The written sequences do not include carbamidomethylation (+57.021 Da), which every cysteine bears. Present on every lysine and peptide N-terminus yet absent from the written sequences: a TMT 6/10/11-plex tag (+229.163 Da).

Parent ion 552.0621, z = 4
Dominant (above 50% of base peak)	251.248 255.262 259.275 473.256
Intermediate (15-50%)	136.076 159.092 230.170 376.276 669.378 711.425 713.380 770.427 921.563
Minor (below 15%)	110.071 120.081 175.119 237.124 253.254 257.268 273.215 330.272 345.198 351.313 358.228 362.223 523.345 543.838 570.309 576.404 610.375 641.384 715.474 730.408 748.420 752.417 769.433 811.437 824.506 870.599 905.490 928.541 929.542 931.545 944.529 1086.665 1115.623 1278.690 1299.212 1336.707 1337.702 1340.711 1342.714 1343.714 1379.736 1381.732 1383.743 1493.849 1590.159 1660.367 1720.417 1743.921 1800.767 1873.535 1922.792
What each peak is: 376.28 = y1 +K, 870.60 = y3 +HK, 1086.67 = y5 +SE, 543.84 = y5²⁺, 345.20 = b1 +D, 473.26 = b2 +Q, 570.31 = b3 +P, 669.38 = b4 +V, 770.43 = b5 +T, 752.42 = b5-H2O, 641.38 = a4, 110.07 = H immonium, 136.08 = Y immonium, 159.09 = W immonium, 230.17 = intact tag
Proposed peptide: DQPVTYWSEHKK
Posterior probability: 0.99
Modified residues: only the fixed ones | Chemical formula: C93[13C]12H160N21[15N]3O27 | Mass error: -0.2 ppm | Backbone bonds with an ion: 8 of 11 | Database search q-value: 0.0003 | Source protein: Sperm-associated antigen 8 (MGAL_10B089814, A0A8B6HUQ2) | Protein positions: 150-161 | Organism: Mytilus galloprovincialis | Observed mass: 2204.219 Da
Apparently also in the isolation window: QTRDPITSFK, 3+, precursor 550.99. Ions: 523.35 = y2, 610.38 = y3, 711.43 = y4, 730.41 = b4, 824.51 = y5, 921.56 = y6

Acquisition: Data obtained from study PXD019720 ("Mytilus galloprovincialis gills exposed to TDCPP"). organism=Mytilus galloprovincialis. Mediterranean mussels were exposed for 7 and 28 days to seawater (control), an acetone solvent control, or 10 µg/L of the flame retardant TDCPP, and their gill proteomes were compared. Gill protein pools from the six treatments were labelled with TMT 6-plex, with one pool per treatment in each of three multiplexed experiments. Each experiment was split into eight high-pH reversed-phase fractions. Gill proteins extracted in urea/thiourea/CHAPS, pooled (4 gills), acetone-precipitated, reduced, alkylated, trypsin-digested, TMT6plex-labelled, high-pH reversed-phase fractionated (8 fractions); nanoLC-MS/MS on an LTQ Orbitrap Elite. Proteolytic enzyme: trypsin. Acquisition was done on LTQ Orbitrap Elite.